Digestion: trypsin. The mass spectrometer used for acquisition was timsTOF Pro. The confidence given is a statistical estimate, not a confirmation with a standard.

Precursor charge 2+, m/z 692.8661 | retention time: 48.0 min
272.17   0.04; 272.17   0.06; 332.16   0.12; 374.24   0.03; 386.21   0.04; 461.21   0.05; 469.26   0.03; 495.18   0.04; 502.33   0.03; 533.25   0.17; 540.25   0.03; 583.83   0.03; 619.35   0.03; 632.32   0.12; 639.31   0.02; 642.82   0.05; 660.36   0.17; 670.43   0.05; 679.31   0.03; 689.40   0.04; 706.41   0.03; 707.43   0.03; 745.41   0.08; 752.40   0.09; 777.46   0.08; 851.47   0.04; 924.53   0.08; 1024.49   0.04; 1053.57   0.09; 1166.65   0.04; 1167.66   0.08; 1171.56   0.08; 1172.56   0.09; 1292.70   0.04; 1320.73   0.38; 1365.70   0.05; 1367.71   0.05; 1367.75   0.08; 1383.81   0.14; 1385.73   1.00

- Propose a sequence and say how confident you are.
  M(+15.99)AIEFAGFKLNK (0.99)

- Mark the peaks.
  332.16 → b3+
374.24 → y3+
461.21 → b4+
502.33 → y4+
583.83 → y10++
619.35 → y11++
679.31 → b6+
689.40 → y6-NH3+
706.41 → y6+
777.46 → y7+
924.53 → y8+
1053.57 → y9+
1166.65 → y10+

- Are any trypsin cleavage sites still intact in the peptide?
  Missed cleavage count: 1; located after K9.

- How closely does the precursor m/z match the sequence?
  theoretical_mz=692.8683; error=-3.2 ppm.

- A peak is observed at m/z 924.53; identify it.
  Ion: y8+. m/z: 924.53. Corresponds to the last 8 residues (FAGFKLNK), charge 1+.